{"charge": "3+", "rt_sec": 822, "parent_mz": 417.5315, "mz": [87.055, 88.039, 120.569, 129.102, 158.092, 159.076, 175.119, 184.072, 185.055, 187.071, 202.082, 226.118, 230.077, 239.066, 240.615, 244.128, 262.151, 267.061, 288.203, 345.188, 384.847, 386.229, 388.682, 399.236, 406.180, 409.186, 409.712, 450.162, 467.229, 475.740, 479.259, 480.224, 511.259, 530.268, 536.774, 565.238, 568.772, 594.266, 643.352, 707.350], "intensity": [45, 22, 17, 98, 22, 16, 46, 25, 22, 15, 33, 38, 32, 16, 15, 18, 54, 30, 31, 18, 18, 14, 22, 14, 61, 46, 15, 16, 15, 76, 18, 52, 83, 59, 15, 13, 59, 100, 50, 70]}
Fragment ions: y5 at 594.266, y9^2 at 511.259, y8^2 at 475.740, y6 at 707.350, y5-64 at 530.268, y10^2 at 568.772, y2 at 262.151, y4 at 480.224, y6-64 at 643.352, y1 at 175.119, y3 at 409.186, a1 at 87.055, a2 at 202.082, b2 at 230.077, y1-17 at 158.092, imm D at 88.039, y3-64 at 345.188, y9-64^2 at 479.259, int(DK) at 244.128, int(DA-28) at 159.076, int(DA) at 187.071, y8-17^2 at 467.229, y4^2 at 240.615, y10-64^2 at 536.774, y7-17^2 at 409.712
Proposed sequence: NDADKINAM[Oxidation]SR, firm, 99%
Precursor mass error: +0.5 ppm | Matched intensity: 70% | Bonds covered: 9 of 10 | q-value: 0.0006 | Stretches of unproven order: D4-K5

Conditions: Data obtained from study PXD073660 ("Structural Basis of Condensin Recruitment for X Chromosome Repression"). Taxon: Caenorhabditis elegans. Recombinant proteins cross-linked with 0.5 mM BS3, cross-linked bands excised from SDS-PAGE, in-gel trypsin digest; Vanquish Neo with 50 cm µPAC Neo column, 60 min gradient; Orbitrap Ascend DDA, stepped HCD. Conditions of this sample: treatment: BS3 cross-linking; dose: 0.5 mM BS3; extract: in-gel trypsin digest of cross-linked bands. Proteolysis: trypsin. Spectrometer: Orbitrap Ascend.